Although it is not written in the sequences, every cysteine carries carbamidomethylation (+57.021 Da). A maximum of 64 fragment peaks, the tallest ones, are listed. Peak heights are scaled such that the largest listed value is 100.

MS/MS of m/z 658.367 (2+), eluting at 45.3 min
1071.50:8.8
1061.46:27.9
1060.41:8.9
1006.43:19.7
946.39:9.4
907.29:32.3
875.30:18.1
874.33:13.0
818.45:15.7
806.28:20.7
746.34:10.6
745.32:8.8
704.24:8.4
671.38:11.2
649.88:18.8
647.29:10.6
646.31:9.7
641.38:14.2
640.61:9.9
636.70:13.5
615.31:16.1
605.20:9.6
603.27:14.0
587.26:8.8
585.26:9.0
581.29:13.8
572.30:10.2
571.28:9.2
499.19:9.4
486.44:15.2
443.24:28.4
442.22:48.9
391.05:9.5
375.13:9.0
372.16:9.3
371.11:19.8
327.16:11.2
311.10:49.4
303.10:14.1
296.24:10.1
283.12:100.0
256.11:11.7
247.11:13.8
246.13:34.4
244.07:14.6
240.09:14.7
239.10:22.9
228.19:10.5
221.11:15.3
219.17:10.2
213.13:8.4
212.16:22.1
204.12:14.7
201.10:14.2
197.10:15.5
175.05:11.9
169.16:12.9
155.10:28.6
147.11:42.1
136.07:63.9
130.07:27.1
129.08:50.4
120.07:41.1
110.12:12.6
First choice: (+26)-TKDQFVEPVVK (fair, 65%)
Measured neutral mass: 1314.719 Da
Fragment ions:
m/z 129.08: y1-H2O
m/z 442.22: y4
m/z 147.11: y1
m/z 120.07: imm F
m/z 246.13: y2
m/z 239.10: b2-NH3
m/z 371.11: b3
m/z 874.33: b7
m/z 256.11: b2
m/z 228.19: a2 or y2-H2O
m/z 646.31: b5
m/z 499.19: b4
m/z 571.28: y5
m/z 1060.41: y9
m/z 745.32: b6

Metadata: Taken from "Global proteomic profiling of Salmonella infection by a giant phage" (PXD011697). The biological source of the sample is Salmonella phage SPN3US. Sample conditions: material: cells; medium: M9CA medium with glucose. Enzyme used for proteolysis: trypsin. Measurements were performed with Orbitrap Fusion Lumos as the instrument. Expect fragment mass errors of up to 0.5 m/z.